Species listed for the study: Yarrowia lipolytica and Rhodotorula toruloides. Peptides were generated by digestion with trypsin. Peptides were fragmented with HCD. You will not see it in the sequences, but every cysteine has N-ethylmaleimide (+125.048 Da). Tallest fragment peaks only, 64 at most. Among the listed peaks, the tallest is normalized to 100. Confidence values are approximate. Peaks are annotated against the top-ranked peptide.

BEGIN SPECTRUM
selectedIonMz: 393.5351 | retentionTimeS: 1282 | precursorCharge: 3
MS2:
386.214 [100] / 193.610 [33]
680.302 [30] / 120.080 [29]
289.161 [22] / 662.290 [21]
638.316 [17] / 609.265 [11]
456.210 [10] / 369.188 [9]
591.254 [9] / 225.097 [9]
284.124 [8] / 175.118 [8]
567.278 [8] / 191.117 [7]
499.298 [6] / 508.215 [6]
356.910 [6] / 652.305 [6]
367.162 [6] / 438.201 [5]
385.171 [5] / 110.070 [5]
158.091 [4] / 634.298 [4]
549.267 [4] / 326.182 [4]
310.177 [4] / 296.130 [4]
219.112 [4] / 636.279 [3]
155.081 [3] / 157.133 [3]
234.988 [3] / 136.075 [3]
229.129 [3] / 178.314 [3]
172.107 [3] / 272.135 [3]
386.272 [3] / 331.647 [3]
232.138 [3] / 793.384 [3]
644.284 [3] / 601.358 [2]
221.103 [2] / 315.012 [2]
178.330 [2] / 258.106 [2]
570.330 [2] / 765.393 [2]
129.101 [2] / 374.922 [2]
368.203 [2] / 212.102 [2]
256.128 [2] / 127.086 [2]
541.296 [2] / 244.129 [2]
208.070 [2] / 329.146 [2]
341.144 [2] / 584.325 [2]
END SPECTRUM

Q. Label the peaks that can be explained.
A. 175.12 is y1 +R; 232.14 is y2 +G; 289.16 is y3 +G; 386.21 is y4 +P; 193.61 is y4++; 499.30 is y5 +L; 570.33 is y6 +A; 225.10 is b2 +SH; 508.22 is b5 +PGE; 609.27 is b6 +T; 680.30 is b7 +A; 793.38 is b8 +L; 158.09 is y1-NH3; 272.14 is y3-NH3; 368.20 is y4-H2O; 369.19 is y4-NH3; 591.25 is b6-H2O; 296.13 is b6-H2O++; 662.29 is b7-H2O; 331.65 is b7-H2O++; 652.31 is a7; 765.39 is a8; 127.09 is internal PG-CO; 155.08 is internal PG; 212.10 is internal PGG; 284.12 is internal PGE; 385.17 is internal PGET; 456.21 is internal PGETA; 110.07 is imm. H

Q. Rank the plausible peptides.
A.
  SHPGETALPGGR (confidence 99%)

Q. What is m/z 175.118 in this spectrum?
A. Assignment for m/z 175.118: y1, i.e. the last residue (R), charge 1+.

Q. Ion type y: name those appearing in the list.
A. y1, y2, y3, y4, y5 and y6.

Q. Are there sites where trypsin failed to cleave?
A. It has none.

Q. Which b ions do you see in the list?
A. b2, b5, b6, b7 and b8.